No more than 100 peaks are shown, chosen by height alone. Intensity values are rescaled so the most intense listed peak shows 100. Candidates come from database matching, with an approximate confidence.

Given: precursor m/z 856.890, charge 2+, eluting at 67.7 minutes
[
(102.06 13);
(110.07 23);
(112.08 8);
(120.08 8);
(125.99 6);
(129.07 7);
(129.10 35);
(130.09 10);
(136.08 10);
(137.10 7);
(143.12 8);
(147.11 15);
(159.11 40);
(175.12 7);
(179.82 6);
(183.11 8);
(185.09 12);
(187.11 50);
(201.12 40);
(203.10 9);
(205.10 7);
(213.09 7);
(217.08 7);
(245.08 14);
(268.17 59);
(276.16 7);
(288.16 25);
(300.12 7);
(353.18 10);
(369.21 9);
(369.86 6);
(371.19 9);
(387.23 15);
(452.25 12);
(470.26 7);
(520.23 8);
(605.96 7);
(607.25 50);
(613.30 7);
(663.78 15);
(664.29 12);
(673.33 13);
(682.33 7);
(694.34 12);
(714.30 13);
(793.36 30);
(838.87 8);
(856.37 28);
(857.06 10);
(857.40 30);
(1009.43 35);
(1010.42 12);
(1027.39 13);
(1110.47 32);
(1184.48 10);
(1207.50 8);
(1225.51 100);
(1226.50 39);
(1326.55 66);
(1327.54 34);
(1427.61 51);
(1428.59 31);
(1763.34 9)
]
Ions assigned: 147.11 -> y(1) +K, 276.16 -> y(2) +E, 520.23 -> y(4) +DE, 607.25 -> y(5) +S, 793.36 -> y(7) +SV, 1009.43 -> y(9) +TD, 1110.47 -> y(10) +T, 1225.51 -> y(11) +N(deam), 1326.55 -> y(12) +T, 663.78 -> y(12)^2+, 1427.61 -> y(13) +T, 714.30 -> y(13)^2+, 187.11 -> b(2) +VS, 387.23 -> b(4) +VT, 129.10 -> y(1)-H2O, 130.09 -> y(1)-NH3, 1207.50 -> y(11)-H2O, 268.17 -> b(3)-H2O, 369.21 -> b(4)-H2O, 470.26 -> b(5)-H2O, 159.11 -> a(2), 183.11 -> internal-VT-H2O, 185.09 -> internal-TT-H2O, 201.12 -> internal-VT, 203.10 -> internal-TT, 217.08 -> internal-TN(deam), 245.08 -> internal-DE, 288.16 -> internal-SVT, 102.06 -> immonium E, 664.29 -> y(12)^2+ isotope, 1226.50 -> y(11) isotope
Leading candidate: VSVTTN(deam)TTDSVSDEEK
Confidence: 99%
Chemical formula: C68H113N17O34
Source protein: Dual E2 ubiquitin-conjugating enzyme/E3 ubiquitin-protein ligase BIRC6 (BIRC6, Q9NR09)
Protein's organism: Homo sapiens

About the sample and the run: Species: Homo sapiens. Sample conditions: material: formalin-fixed paraffin-embedded tumor tissue; clinical group: diffuse large B-cell lymphoma; mixed: patient tumor and super-SILAC cell line standard; extract: tryptic peptides, strong anion exchange fractionation. The enzyme used for digestion was trypsin. MS/MS fragmentation: HCD.